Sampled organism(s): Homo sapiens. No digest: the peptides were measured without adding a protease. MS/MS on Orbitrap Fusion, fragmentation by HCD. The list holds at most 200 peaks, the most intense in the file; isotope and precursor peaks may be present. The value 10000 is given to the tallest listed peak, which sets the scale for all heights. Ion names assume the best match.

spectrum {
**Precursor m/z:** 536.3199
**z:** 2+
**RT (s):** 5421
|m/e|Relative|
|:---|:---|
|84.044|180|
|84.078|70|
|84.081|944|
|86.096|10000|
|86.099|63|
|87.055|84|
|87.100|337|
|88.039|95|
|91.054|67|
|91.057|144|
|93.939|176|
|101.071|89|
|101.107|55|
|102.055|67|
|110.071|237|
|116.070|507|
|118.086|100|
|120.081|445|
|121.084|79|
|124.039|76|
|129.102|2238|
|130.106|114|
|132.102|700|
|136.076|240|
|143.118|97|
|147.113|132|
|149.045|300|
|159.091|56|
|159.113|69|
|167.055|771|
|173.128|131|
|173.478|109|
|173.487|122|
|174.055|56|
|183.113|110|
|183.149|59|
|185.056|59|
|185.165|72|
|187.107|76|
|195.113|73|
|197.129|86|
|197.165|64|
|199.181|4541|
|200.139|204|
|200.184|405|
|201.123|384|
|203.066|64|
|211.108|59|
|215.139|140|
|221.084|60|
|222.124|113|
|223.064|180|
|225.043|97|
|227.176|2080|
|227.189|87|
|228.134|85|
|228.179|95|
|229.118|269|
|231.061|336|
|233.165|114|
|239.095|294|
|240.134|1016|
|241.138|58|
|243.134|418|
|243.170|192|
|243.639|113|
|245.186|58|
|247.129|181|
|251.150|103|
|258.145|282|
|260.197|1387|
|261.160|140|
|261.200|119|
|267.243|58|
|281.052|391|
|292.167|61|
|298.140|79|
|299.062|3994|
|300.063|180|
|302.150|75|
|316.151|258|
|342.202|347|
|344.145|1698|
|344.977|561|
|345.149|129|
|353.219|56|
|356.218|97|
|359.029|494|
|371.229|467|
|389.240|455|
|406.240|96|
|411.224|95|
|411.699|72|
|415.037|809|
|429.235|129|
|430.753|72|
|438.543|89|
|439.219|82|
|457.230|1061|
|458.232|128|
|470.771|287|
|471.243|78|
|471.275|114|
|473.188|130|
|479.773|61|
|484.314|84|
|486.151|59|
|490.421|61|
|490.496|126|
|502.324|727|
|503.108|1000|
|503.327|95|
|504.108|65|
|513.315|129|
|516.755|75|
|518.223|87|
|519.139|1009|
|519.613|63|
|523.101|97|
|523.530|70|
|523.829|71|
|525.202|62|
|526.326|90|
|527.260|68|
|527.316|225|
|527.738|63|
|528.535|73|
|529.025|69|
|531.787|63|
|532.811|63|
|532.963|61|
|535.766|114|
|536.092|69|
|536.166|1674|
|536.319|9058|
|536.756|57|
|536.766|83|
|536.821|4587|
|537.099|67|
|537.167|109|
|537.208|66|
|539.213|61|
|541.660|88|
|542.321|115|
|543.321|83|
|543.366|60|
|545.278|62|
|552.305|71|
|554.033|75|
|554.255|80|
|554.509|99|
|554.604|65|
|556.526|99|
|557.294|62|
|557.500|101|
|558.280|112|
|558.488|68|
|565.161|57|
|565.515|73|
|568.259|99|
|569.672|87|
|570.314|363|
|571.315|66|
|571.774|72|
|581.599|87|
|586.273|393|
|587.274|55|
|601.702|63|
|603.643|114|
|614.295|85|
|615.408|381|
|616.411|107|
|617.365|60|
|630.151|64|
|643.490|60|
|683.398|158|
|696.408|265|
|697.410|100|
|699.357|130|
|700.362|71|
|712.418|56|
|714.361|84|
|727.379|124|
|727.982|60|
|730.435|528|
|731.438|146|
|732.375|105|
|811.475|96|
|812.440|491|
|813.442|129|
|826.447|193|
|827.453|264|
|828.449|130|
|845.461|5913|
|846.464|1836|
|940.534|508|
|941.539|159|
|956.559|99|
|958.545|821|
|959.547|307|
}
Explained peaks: 84.044 -> immonium E-H2O, 84.081 -> immonium K-NH3, 86.096 -> immonium L/I, 87.100 -> immonium L/I iso1, 88.039 -> immonium D, 101.107 -> immonium K, 102.055 -> immonium E, 132.102 -> y1, 199.181 -> a2, 200.184 -> a2 iso1, 201.123 -> internal ID-CO, 203.066 -> internal DD-CO, 215.139 -> internal LE-CO, 227.176 -> b2, 228.179 -> b2 iso1, 229.118 -> internal ID, 231.061 -> internal DD, 240.134 -> internal EK-H2O, 241.138 -> internal EK-H2O iso1, 243.134 -> internal LE, 243.170 -> y2-NH3, 258.145 -> internal EK, 260.197 -> y2, 261.200 -> y2 iso1, 342.202 -> b3, 344.145 -> internal IDD, 345.149 -> internal IDD iso1, 356.218 -> internal ILE, 371.229 -> y3-H2O, 389.240 -> y3, 429.235 -> a4, 439.219 -> b4-H2O, 457.230 -> b4, 458.232 -> b4 iso1, 470.771 -> b8++, 471.243 -> internal DILE, 471.275 -> b8++ iso1, 479.773 -> y8++, 484.314 -> y4-H2O, 502.324 -> y4, 503.327 -> y4 iso1, 527.316 -> parent-H2O++, 536.319 -> parent++, 536.821 -> parent++ iso1, 542.321 -> a5, 543.321 -> a5 iso1, 552.305 -> b5-H2O, 570.314 -> b5, 571.315 -> b5 iso1, 615.408 -> y5, 616.411 -> y5 iso1, 683.398 -> b6, 712.418 -> y6-H2O, 730.435 -> y6, 731.438 -> y6 iso1, 812.440 -> b7, 813.442 -> b7 iso1, 827.453 -> y7-H2O, 828.449 -> y7-H2O iso1, 845.461 -> y7, 846.464 -> y7 iso1, 940.534 -> b8, 941.539 -> b8 iso1, 958.545 -> y8, 959.547 -> y8 iso1
Leading candidate: LIDDILEKI (99%)
PTMs: none
Elemental formula: C49H86N10O16
Calculated mass: 1070.6223 Da
Mass error: +2.7 ppm
Share of listed intensity explained: 68%
Cleavages seen: 8 of 8
From protein: Pseudouridylate synthase 1 homolog (PUS1, Q9Y606)
Position in protein: 162-170
Precursor neutral mass: 1070.625 Da
Stretches of unproven order: none